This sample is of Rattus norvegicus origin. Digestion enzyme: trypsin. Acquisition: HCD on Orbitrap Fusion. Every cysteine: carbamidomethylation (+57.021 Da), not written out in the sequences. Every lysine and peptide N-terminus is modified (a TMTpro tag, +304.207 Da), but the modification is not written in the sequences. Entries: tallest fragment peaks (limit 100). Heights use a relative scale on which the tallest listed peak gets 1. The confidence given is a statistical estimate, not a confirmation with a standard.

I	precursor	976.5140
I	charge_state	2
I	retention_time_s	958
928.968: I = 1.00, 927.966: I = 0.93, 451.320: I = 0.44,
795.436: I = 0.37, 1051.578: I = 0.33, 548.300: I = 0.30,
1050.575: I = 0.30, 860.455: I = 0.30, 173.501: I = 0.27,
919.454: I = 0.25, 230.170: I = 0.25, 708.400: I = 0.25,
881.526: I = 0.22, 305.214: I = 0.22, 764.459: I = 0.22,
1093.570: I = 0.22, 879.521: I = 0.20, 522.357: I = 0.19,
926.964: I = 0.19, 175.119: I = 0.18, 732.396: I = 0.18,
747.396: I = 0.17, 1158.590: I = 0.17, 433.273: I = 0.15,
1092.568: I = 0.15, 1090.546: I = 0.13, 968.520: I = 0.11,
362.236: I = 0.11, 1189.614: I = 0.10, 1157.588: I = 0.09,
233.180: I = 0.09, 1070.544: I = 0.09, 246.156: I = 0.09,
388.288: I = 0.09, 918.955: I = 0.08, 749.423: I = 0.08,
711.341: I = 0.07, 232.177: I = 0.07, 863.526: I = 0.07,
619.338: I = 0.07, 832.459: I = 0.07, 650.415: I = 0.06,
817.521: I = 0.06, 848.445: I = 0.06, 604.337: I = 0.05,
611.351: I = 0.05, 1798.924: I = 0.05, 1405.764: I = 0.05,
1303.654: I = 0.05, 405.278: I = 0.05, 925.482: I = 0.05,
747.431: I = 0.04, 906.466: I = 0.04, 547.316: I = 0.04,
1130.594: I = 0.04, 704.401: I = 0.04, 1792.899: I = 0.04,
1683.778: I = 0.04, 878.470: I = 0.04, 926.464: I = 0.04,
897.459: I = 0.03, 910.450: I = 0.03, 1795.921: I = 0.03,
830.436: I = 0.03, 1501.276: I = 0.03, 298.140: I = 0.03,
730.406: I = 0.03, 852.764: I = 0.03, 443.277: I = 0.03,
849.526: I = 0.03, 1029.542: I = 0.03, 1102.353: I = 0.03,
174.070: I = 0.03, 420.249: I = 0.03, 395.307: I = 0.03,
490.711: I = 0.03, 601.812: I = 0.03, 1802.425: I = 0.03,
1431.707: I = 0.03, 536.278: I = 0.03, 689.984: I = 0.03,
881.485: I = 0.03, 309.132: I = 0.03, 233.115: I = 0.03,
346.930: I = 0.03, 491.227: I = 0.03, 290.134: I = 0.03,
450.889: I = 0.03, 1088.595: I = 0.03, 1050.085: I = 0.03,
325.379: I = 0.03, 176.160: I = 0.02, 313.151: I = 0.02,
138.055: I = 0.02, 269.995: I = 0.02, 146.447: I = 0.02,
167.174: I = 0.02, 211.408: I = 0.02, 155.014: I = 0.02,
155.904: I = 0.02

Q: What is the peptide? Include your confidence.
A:
1) GAGGGQQPAEPSCK (prob. 0.99)

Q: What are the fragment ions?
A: 451.320: y1, 611.351: y2, 795.436: y4, 1092.568: y7, 362.236: b1, 433.273: b2, 547.316: b4, 604.337: b5, 732.396: b6, 860.455: b7, 1157.588: b10, 906.466: y5-H2O, 601.812: y8-H2O^2, 405.278: a2, 704.401: a6, 832.459: a7, 305.214: whole tag